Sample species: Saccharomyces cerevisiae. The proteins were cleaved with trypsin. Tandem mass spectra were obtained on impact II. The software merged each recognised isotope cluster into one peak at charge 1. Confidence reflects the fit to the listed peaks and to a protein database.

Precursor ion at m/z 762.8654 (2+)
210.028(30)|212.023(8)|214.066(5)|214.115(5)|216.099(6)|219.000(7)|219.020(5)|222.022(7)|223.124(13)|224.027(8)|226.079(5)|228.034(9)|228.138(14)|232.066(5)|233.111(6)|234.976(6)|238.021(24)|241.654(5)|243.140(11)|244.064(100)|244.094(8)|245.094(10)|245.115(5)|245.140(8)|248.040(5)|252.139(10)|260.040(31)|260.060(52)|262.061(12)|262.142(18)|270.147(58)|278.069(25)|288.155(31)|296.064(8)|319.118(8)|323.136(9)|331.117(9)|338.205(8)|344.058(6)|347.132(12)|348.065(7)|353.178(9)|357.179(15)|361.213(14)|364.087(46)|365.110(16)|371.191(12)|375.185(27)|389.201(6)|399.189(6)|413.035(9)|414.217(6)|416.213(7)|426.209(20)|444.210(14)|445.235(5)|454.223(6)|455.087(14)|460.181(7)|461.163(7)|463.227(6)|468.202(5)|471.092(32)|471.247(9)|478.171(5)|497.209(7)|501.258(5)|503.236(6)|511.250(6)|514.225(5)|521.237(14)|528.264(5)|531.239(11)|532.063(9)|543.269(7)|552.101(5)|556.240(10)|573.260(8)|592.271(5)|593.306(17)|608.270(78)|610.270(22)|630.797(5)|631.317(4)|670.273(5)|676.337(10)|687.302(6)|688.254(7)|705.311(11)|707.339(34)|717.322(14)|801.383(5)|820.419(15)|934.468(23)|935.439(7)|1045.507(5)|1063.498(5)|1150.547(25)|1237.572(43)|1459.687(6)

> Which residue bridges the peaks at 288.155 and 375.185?
For a gap of 87.030, the match is serine (S), with residue mass 87.032.

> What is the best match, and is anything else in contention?
SSLSSENLVSC[+57.0215]VDK
Reliability: very strong

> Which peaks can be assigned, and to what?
[(245.115, "y2-NH3"), (262.142, "y2"), (270.147, "b3-H2O"), (288.155, "b3"), (357.179, "b4-H2O"), (361.213, "y3"), (375.185, "b4"), (444.210, "b5-H2O"), (503.236, "y4-H2O"), (521.237, "y4"), (573.260, "b6-H2O"), (608.270, "y5"), (687.302, "b7-H2O"), (705.311, "b7"), (707.339, "y6"), (820.419, "y7"), (934.468, "y8"), (1045.507, "y9-H2O"), (1063.498, "y9"), (1150.547, "y10"), (1237.572, "y11")]

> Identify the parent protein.
Long-chain-fatty-acid--CoA ligase 2 (FAA2, P39518), residues 77 to 90.

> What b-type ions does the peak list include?
b3, b4 and b7.

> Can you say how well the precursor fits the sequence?
Error +1.6 ppm vs. calculated m/z 762.8641.

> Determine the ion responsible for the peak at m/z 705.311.
The peak at m/z 705.311 belongs to b7, i.e. the first 7 residues (SSLSSEN), charge 1+.